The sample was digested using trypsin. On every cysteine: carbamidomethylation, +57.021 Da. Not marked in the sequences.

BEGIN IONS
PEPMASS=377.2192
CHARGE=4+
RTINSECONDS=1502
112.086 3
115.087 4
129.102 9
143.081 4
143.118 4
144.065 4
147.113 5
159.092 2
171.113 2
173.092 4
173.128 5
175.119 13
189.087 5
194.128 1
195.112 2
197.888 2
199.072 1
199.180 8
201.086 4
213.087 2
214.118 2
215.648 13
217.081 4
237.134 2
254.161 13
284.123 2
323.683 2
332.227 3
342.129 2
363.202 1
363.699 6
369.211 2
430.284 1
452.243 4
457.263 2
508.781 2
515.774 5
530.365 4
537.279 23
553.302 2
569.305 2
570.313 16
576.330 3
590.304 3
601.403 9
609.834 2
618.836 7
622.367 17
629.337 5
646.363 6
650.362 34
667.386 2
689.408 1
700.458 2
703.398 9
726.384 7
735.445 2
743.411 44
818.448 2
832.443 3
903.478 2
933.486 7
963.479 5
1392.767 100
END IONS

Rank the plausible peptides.
- LPRPEGIPSEVRR [99%]

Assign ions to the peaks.
112.086	immonium R-NH3
143.118	internal GI-CO
171.113	internal GI
175.119	y1
189.087	internal SE-CO
199.072	internal SE-H2O
215.648	y3++
217.081	internal SE
254.161	internal PR
284.123	internal PEG
323.683	y5++
363.202	y6-H2O++
363.699	y6-NH3++
430.284	y3
457.263	y8++
537.279	internal PRPEG
569.305	internal PSEVR
570.313	y10++
622.367	a6
629.337	y5-NH3
646.363	y5
650.362	b6
726.384	y6-NH3
743.411	y6
1392.767	y12

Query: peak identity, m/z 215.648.
m/z 215.648 represents y3++, namely the last 3 residues (VRR), charge 2+.

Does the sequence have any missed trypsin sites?
1: after R12.

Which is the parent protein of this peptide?
Carbamoyl phosphate synthase arginine-specific large chain, mitochondrial (SMACR_04331, A0A8S9A1H8), residues 1109 to 1121.